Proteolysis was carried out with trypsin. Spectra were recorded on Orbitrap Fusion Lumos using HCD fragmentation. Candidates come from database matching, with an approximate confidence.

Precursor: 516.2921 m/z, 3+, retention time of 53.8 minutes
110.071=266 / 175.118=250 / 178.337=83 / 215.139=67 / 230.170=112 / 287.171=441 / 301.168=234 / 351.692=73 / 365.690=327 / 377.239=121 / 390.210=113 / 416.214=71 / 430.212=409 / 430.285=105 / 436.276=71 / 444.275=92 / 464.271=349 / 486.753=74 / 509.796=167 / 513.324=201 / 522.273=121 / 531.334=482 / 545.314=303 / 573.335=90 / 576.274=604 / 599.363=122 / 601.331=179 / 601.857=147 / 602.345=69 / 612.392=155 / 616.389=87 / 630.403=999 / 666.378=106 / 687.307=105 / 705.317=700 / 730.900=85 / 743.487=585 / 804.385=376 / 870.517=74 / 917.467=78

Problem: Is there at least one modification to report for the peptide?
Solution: Yes. Modification list: a TMT 6/10/11-plex tag on the N-terminus.

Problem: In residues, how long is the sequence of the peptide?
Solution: The peptide has 12 residues.

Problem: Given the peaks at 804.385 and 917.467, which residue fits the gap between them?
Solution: With a residue mass of 113.084, leucine or isoleucine (L/I) matches the gap of 113.082.

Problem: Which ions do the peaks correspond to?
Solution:
- y1, 175.118
- y3, 390.210
- y5, 576.274
- y6, 705.317
- y7, 804.385
- y8, 917.467
- b2, 430.285
- b3, 531.334
- b4, 630.403
- b5, 743.487
- y6-H2O, 687.307
- b3-H2O, 513.324
- b4-H2O, 612.392
- int IT, 215.139
- tag ion, 230.170

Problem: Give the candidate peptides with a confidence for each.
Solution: [TMT6plex]-SITVLVEGENTR (0.99)

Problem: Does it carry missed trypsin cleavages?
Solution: None were missed.

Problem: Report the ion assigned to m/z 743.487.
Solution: m/z 743.487 represents b5, namely the first 5 residues (SITVL), charge 1+.

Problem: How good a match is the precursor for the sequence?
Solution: The expected m/z is 516.2928, making the error -1.3 ppm.

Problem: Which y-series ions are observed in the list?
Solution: y1, y3, y5, y6, y7 and y8.